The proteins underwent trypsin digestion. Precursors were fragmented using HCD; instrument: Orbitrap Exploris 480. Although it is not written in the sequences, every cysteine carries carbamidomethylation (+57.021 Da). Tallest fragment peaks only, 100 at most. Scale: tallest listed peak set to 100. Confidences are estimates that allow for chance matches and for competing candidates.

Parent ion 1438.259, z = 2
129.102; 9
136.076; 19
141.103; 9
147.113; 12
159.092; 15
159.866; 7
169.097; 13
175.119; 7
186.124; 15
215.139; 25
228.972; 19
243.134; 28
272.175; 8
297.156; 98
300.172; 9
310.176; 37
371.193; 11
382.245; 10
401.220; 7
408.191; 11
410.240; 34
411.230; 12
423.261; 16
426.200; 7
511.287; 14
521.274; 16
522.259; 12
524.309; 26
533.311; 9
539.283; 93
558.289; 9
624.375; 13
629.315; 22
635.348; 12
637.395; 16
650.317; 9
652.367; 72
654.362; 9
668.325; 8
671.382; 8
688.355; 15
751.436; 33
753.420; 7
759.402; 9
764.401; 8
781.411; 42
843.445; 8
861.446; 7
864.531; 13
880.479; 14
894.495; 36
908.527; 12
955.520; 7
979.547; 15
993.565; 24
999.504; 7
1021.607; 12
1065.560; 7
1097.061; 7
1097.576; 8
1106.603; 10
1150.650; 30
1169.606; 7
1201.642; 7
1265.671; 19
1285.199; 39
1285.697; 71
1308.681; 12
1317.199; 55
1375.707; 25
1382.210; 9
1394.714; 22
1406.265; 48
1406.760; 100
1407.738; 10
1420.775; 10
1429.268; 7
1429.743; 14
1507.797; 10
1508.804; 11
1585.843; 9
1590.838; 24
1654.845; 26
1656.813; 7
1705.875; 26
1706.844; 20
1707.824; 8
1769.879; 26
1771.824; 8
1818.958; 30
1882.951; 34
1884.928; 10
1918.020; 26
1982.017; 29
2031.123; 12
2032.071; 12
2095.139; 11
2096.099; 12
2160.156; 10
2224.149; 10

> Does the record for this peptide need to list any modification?
Yep: oxidation on M12.

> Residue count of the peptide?
Residue count: 24.

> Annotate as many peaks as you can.
147.113,y(1) +K
310.176,y(2) +Y
423.261,y(3) +I
524.309,y(4) +T
637.395,y(5) +I
908.527,y(7) +RD
1021.607,y(8) +L
1150.650,y(9) +E
1265.671,y(10) +D
1394.714,y(11) +E
1507.797,y(12) +L
1654.845,y(13) +M(+15.99)
1769.879,y(14) +D
1882.951,y(15) +L
1982.017,y(16) +V
2224.149,y(18) +EI
1317.199,y(22)^2
243.134,b(2) +IE
411.230,b(4) +PA
539.283,b(5) +Q
652.367,b(6) +L
781.411,b(7) +E
894.495,b(8) +I
993.565,b(9) +V
129.102,y(1)-18
1590.838,y(13)-64
1705.875,y(14)-64
1818.958,y(15)-64
1918.020,y(16)-64
2160.156,y(18)-64
1285.199,y(22)-64^2
1308.681,y(22)-17^2
521.274,b(5)-18
522.259,b(5)-17
635.348,b(6)-17
215.139,a(2)
511.287,a(5)
624.375,a(6)
753.420,a(7)
1406.265,parent-64^2
1429.268,parent-18^2
1429.743,parent-17^2
141.103,PA-28 internal
169.097,PA internal
297.156,PAQ internal
371.193,QLE internal
410.240,PAQL internal
426.200,EPAQ internal
136.076,Y immonium
1285.697,y(22)-64^2 iso1
1406.760,parent-64^2 iso1
1508.804,y(12) iso1

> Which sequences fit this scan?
{"IEPAQLEIVLDM(+15.99)LEDELRDITIYK": "99%"}

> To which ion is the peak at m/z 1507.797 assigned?
What appears at m/z 1507.797 is y(12), namely the last 12 residues (LEDELRDITIYK), charge 1+.